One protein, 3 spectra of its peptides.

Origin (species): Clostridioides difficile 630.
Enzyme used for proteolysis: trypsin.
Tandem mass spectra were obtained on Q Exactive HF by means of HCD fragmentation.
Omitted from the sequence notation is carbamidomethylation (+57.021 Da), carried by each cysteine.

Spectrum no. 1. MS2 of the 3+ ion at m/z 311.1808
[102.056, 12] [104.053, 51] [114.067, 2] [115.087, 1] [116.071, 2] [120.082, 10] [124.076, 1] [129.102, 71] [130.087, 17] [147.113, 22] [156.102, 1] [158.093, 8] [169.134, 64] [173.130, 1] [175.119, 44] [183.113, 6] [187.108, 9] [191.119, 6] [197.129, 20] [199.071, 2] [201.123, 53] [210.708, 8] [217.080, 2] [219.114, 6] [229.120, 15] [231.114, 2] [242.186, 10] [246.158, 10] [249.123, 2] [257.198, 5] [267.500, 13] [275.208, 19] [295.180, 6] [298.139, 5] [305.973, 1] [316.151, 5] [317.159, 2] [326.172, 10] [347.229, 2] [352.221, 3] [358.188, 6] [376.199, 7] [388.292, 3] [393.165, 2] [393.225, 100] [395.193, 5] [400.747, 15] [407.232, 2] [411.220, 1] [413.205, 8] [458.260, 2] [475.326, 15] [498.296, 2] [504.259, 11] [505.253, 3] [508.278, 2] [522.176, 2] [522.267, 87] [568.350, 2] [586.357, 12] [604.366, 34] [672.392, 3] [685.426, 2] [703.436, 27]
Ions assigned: 147.11: y1 +K; 275.21: y2 +K; 388.29: y3 +L; 475.33: y4 +S; 604.37: y5 +E; 703.44: y6 +V; 352.22: y6^2; 400.75: y7^2 +P; 267.50: y7^3; 129.10: y1-18; 130.09: y1-17; 257.20: y2-18; 586.36: y5-18; 685.43: y6-18; 298.14: int(VES-18); 316.15: int(VES); 326.17: int(PVE); 413.21: int(PVES); 458.26: int(ESLK); 102.06: imm E; 104.05: imm M
Hits:
1. MPVESLKK [firm, 99%]

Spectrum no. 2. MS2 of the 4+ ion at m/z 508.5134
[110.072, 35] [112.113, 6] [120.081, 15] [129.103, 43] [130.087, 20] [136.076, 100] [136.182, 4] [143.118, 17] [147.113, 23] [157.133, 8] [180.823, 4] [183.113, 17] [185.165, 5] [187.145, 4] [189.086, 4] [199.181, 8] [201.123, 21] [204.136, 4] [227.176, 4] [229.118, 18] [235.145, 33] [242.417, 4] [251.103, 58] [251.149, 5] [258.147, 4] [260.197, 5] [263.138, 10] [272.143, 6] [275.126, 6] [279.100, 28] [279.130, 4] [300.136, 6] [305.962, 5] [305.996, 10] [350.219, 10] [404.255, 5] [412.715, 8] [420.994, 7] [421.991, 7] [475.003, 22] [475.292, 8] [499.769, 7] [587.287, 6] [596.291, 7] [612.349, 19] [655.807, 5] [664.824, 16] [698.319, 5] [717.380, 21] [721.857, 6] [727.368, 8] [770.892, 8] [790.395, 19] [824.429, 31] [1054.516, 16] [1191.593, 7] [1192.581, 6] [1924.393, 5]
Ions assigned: 147.11: y1 +K; 260.20: y2 +L; 404.26: y4 +GS; 475.29: y5 +A; 612.35: y6 +H; 727.37: y7 +D; 824.43: y8 +P; 412.72: y8^2; 1054.52: y10 +TE; 1191.59: y11 +H; 596.29: y11^2; 664.82: y12^2 +H; 770.89: y14^2 +VI; 229.12: b2 +ID; 129.10: y1-18; 130.09: y1-17; 587.29: y11-18^2; 655.81: y12-18^2; 201.12: a2; 235.15: int(YV-28); 251.10: int(DY-28); 251.15: int(IH); 258.15: int(GSL); 263.14: int(YV); 275.13: int(HH); 279.10: int(DY); 350.22: int(VIH); 110.07: imm H; 136.08: imm Y
Hits:
1. IDYVVIHHTEPDHAGSLK [firm, 99%]

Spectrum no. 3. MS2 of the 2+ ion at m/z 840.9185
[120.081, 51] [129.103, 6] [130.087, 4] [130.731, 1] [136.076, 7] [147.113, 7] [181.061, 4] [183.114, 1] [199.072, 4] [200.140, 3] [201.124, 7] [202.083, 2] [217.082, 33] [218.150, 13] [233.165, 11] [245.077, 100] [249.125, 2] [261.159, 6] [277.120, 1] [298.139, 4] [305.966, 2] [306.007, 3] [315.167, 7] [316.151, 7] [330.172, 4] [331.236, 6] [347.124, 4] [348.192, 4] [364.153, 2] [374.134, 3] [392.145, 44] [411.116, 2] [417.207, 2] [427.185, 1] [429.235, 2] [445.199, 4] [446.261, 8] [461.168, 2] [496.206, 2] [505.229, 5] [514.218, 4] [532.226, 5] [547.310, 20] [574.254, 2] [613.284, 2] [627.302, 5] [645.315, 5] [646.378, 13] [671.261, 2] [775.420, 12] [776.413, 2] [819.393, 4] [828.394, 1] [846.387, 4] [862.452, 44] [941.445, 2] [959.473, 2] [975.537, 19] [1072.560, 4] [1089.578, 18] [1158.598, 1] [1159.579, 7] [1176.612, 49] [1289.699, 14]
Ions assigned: 147.11: y1 +K; 218.15: y2 +A; 331.24: y3 +I; 446.26: y4 +D; 547.31: y5 +T; 646.38: y6 +V; 775.42: y7 +E; 862.45: y8 +S; 975.54: y9 +L; 1089.58: y10 +N; 1176.61: y11 +S; 1289.70: y12 +L; 245.08: b2 +DE; 392.15: b3 +F; 505.23: b4 +L; 819.39: b7 +SNL; 129.10: y1-18; 130.09: y1-17; 200.14: y2-18; 201.12: y2-17; 429.24: y4-17; 1072.56: y10-17; 1158.60: y11-18; 1159.58: y11-17; 374.13: b3-18; 574.25: b5-18; 217.08: a2; 364.15: a3; 202.08: int(SN); 233.17: int(FL-28); 249.13: int(EF-28); 261.16: int(FL); 277.12: int(EF); 298.14: int(SEV-18); 315.17: int(LSN); 316.15: int(SEV); 348.19: int(FLS); 120.08: imm F
Hits:
1. DEFLSNLSEVTDIAK [firm, 99%]

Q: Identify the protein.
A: Anaerobic nitric oxide reductase flavorubredoxin (FlRd) (FlavoRb) (norV, Q18B19).

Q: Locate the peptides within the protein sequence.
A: DEFLSNLSEVTDIAK (58-72), IDYVVIHHTEPDHAGSLK (73-90), MPVESLKK (366-373).

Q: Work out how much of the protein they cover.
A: They cover 41 of 397 residues (10%).